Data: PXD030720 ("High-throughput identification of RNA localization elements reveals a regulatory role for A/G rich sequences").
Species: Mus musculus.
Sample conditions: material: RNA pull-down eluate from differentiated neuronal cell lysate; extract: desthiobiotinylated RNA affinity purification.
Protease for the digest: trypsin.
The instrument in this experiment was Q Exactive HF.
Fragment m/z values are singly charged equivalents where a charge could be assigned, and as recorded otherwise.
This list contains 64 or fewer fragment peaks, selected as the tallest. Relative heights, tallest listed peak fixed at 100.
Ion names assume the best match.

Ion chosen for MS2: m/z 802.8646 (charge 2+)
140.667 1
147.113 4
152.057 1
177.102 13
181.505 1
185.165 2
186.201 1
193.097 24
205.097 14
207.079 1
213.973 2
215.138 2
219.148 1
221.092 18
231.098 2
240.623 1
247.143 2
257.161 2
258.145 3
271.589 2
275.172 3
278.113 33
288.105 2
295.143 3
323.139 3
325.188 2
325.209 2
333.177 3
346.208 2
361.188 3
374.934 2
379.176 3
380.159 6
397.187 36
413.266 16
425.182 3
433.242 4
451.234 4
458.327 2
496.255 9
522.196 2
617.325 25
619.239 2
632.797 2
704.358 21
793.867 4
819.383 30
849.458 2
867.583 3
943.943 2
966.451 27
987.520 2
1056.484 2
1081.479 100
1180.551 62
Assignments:
| m/z | ion |
|---|---|
| 147.11 | y1 +K |
| 275.17 | y2 +Q |
| 346.21 | y3 +A |
| 433.24 | y4 +S |
| 617.33 | y6 +PS |
| 704.36 | y7 +S |
| 819.38 | y8 +D |
| 966.45 | y9 +F |
| 1081.48 | y10 +D |
| 1180.55 | y11 +V |
| 221.09 | b2 +GY |
| 278.11 | b3 +G |
| 425.18 | b4 +F |
| 257.16 | y2-H2O |
| 258.15 | y2-NH3 |
| 193.10 | a2 |
| 397.19 | a4 |
| 793.87 | parent-H2O 2+ |
| 177.10 | int(GF-CO) |
| 205.10 | int(GF) |
| 219.15 | int(FV-CO) |
| 247.14 | int(FV) |
Top candidate: GYGFVDFDSPSSAQK (almost certain)
Protein: RNA-binding motif, single-stranded-interacting protein 2 (Rbms2, Q8VC70) | Position in protein: 100-114